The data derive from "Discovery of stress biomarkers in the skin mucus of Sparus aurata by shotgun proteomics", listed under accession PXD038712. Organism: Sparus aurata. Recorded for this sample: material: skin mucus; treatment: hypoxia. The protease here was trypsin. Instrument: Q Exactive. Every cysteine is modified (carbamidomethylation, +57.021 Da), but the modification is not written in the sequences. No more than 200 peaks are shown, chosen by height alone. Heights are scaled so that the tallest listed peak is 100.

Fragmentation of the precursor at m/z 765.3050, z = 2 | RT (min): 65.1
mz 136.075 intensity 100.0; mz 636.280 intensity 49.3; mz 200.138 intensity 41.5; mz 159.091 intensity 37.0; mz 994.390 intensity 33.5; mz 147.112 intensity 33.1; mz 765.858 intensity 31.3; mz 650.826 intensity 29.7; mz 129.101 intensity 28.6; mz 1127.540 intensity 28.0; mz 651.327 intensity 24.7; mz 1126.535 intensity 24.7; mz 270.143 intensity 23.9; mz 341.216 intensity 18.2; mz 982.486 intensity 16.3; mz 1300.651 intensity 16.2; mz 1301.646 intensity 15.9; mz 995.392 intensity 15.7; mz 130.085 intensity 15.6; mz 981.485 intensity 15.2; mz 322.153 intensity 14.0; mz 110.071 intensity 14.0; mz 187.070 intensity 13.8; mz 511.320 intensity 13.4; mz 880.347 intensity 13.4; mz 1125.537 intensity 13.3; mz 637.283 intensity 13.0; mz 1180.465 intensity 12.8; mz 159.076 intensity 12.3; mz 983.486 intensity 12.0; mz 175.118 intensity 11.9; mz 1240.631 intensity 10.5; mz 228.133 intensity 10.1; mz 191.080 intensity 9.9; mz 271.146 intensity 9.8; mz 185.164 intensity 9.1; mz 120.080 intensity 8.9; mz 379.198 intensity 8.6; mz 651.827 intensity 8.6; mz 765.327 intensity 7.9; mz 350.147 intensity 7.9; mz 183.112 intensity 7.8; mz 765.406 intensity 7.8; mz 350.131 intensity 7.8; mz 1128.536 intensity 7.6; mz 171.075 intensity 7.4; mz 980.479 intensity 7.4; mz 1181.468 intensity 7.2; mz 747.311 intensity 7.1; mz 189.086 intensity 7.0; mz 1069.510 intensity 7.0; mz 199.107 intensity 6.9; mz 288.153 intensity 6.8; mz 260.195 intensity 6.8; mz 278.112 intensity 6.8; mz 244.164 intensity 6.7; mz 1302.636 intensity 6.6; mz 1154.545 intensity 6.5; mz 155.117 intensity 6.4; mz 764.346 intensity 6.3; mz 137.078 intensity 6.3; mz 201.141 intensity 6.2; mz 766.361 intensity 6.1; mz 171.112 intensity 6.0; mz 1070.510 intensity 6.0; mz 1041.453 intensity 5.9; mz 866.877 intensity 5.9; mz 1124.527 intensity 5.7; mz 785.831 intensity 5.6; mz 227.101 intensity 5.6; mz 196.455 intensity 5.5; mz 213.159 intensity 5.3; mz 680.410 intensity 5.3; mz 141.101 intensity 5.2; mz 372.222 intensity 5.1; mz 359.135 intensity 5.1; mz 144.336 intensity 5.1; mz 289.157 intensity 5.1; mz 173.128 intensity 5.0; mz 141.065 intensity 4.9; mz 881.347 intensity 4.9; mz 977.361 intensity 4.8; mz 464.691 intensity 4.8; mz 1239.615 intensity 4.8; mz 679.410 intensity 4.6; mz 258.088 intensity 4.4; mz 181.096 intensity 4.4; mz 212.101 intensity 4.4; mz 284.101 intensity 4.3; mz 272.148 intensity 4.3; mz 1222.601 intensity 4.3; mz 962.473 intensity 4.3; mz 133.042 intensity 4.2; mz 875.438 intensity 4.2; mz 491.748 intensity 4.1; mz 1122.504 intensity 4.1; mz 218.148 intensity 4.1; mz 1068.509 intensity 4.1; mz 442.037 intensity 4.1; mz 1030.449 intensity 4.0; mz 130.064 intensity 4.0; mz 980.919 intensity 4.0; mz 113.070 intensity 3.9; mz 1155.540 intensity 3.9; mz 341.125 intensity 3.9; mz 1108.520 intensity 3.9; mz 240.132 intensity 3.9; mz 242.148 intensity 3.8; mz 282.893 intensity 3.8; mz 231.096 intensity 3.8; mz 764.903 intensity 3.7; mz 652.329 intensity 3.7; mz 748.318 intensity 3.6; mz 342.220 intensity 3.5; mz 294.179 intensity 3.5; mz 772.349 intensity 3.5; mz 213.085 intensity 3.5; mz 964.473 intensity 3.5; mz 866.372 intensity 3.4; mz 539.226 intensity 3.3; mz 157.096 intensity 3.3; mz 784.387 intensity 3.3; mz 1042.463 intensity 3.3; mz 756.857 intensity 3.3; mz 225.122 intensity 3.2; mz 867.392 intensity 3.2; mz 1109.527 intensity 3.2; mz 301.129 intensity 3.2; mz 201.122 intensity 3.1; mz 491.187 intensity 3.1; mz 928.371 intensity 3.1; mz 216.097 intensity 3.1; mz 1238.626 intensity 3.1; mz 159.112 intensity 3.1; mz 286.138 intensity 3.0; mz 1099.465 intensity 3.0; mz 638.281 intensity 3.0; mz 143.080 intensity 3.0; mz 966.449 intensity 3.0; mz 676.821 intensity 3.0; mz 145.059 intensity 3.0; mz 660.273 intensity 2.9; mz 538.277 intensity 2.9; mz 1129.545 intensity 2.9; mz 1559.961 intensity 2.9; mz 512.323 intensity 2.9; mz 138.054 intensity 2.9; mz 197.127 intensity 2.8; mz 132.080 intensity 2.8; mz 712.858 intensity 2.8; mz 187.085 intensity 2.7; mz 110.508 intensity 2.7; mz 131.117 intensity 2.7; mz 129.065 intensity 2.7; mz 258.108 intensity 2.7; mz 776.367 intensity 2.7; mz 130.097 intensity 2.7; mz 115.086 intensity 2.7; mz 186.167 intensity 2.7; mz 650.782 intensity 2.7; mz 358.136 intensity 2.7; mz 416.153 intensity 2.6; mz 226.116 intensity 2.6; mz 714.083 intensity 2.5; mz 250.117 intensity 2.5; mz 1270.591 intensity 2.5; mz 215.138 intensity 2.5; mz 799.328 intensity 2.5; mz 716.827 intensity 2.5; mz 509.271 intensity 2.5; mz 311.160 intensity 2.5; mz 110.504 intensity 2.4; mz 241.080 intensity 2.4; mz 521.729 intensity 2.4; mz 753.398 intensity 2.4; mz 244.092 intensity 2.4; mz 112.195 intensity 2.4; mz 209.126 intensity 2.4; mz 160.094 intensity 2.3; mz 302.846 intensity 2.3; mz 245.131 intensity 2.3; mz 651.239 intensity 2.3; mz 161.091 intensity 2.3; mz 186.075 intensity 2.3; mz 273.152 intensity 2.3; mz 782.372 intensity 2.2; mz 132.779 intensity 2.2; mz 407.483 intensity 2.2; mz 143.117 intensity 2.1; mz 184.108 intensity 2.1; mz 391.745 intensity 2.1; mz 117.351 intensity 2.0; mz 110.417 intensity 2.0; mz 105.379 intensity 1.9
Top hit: GEYWNDEPCTMK - high
Modifications: only the fixed ones; Calculated mass: 1528.5963 Da; Precursor mass error: -0.5 ppm; Share of listed intensity explained: 32%; Residues the ladder does not order: G1-E2, D6-E7, T10-M11
Fragment matches: 129.101 y1-H2O | 130.085 y1-NH3 | 133.042 Imm-C(cam) | 136.075 Imm-Y | 137.078 Imm-Y isotope | 147.112 y1 | 159.076 a2 | 159.091 Imm-W | 160.094 Imm-W isotope | 187.070 b2 | 341.125 int(PCT-H2O) | 350.131 b3 | 359.135 int(PCT) | 379.198 y3 | 416.153 int(WND) | 539.226 y4 | 636.280 y5 | 637.283 y5 isotope | 638.281 y5 2nd isotope | 747.311 y6-H2O | 748.318 y6-H2O isotope | 880.347 y7 | 881.347 y7 isotope | 977.361 y8-NH3 | 994.390 y8 | 995.392 y8 isotope | 1180.465 y9 | 1181.468 y9 isotope